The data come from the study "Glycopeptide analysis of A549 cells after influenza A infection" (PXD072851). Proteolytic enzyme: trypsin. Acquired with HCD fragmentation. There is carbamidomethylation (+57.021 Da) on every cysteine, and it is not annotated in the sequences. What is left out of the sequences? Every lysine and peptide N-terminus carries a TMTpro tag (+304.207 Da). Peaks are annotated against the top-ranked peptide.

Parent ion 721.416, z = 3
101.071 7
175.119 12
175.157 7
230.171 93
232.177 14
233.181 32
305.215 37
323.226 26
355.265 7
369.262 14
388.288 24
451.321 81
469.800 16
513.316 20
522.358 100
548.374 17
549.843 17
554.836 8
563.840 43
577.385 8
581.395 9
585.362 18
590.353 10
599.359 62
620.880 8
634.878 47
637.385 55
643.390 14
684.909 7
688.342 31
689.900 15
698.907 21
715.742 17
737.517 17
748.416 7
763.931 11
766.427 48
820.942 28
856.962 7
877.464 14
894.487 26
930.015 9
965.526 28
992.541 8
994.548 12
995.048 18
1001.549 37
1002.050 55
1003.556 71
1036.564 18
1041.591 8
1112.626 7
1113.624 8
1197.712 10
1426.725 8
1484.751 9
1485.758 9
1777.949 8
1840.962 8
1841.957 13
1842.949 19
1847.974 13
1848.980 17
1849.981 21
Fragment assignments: y1 = 451.321; y2 = 522.358; y3 = 637.385; y4 = 766.427; y5 = 894.487; y6 = 965.526; y7 = 1036.564; b1 = 737.517; b1^2 = 369.262; b3^2 = 469.800; b4^2 = 513.316; b5^2 = 563.840; b6 = 1197.712; b6^2 = 599.359; b7^2 = 634.878; b8^2 = 698.907; b10^2 = 820.942; y4-H2O = 748.416; y5-NH3 = 877.464; b5-H2O^2 = 554.836; b6-H2O^2 = 590.353; b8-H2O^2 = 689.900; prec-NH3^3 = 715.742; imm(Q) = 101.071; tag ion = 305.215
Interpretation: KSNSTAAQEDAK [0.99]
Modified residues: only the fixed ones
Chemical formula: C73[13C]21H159N19[15N]6O31
Share of listed intensity explained: 51%
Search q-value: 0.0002
From protein: Zinc finger protein 185 (ZNF185, O15231)
Location: 387-398